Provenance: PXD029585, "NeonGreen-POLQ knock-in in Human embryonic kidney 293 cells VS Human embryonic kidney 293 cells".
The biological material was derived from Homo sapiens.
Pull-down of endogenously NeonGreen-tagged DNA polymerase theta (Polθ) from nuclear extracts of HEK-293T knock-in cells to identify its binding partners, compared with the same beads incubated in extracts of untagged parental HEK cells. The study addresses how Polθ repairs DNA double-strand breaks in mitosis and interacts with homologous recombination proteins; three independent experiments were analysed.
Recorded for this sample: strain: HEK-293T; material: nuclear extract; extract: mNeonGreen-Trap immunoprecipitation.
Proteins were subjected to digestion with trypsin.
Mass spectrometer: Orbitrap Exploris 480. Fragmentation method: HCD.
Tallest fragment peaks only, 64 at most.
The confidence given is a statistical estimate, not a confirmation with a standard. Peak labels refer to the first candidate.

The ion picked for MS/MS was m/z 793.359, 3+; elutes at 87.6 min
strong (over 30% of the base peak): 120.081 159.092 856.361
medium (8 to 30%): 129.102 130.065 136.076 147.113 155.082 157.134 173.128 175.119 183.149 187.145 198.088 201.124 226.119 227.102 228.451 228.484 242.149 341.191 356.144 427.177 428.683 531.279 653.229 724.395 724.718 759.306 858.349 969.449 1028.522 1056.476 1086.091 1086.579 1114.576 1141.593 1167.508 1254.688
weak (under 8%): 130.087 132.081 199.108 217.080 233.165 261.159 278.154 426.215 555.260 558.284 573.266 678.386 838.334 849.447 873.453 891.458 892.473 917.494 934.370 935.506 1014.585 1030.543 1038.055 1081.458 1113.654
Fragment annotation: 120.081 immonium F, 129.102 y1-H2O, 130.087 y1-NH3, 147.113 y1, 159.092 immonium W, 341.191 y3, 428.683 y8^2+, 653.229 int PGCEEH, 759.306 y7, 856.361 y8, 934.370 b8, 969.449 y9, 1056.476 y10, 1167.508 y11-NH3
ID: WSTDEVSEFIQSLPGCEEHGK
Estimated confidence: 0.90
Theoretical neutral mass: 2377.0532 Da
Bond coverage: 7 of 20
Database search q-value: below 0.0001
Source protein: Lethal(3)malignant brain tumor-like protein 3 (L3MBTL3, Q96JM7)
Precursor neutral mass: 2377.055 Da